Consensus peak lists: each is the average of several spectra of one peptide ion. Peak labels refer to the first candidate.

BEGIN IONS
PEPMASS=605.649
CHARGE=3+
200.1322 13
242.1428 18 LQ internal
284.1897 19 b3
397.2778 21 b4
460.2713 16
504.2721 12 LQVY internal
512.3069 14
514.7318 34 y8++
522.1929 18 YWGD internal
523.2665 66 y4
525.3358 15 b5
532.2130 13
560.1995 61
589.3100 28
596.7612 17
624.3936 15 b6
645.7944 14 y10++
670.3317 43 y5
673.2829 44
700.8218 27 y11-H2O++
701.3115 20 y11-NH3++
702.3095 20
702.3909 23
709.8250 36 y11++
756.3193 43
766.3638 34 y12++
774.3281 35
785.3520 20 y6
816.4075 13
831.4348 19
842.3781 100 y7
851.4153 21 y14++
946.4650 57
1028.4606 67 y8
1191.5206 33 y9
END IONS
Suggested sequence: LAVLQVYWGDFPNHR - 0.99
Intensity explained: 60%
Cleavages seen: 10 of 14
Order not fixed by the main ion series: A2-V3, P12-R15

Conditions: organism=Zea mays. Which fragmentation method? CID.